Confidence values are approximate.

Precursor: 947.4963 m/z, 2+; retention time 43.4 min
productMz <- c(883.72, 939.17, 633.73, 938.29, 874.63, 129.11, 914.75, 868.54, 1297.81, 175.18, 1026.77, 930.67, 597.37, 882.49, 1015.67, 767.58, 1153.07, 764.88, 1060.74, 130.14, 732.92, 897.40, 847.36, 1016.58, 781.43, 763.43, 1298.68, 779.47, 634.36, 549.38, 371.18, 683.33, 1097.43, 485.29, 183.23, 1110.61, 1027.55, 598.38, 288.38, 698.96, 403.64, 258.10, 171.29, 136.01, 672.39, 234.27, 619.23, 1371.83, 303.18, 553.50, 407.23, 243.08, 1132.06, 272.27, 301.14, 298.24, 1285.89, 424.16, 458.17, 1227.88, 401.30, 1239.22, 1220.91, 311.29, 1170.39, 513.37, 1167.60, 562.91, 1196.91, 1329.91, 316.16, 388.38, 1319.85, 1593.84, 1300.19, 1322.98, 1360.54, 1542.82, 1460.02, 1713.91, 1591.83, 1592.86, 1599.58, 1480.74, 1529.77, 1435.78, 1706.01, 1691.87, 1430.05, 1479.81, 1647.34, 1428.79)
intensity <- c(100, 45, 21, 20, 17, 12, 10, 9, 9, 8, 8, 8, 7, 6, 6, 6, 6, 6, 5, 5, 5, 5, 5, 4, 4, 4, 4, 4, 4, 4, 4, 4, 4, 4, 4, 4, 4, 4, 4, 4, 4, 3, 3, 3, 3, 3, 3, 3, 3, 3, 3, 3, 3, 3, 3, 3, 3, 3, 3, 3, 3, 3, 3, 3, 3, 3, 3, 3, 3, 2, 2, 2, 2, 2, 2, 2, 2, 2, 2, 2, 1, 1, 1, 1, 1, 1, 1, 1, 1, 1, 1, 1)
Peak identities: 303.18 y(2) +RK, 597.37 y(4) +MY, 868.54 y(7) +AAE, 1110.61 y(9) +LE, 633.73 y(10)²⁺ +R, 171.29 b(2) +GI, 371.18 b(4) +IS, 513.37 b(6) +AA, 1026.77 b(10), 1297.81 b(13) +AAE, 1428.79 b(14) +M, 1591.83 b(15) +Y, 874.63 b(16)²⁺ +R, 129.11 y(1)-H2O, 779.47 y(6)-H2O, 1593.84 y(14)-NH3, 1706.01 y(15)-H2O, 767.58 b(8)-NH3, 485.29 a(6), 938.29 parent-H2O²⁺, 1298.68 b(13) M+1
Top hit: GIISAADRLEAAEMYRK 99%
Calculated monoisotopic mass: 1892.9778 Da
Precursor mass error: +0.1 ppm
Bonds covered: 10 of 16
Protein's organism: Homo sapiens
Order not shown by the fragments: G1-I2, I3-S4, L9-E10, A11-E13

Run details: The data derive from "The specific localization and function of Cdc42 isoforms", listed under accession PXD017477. Sampled organism(s): Homo sapiens. Experimental condition: strain: HEK; material: cell lysate; extract: GFP-Trap immunoprecipitation, on-bead trypsin/LysC digest; time: 2 days after transfection. enzyme=trypsin. Fragmentation: HCD; instrument: Orbitrap Fusion. Fragment masses are of low resolution, good to about 0.5 m/z.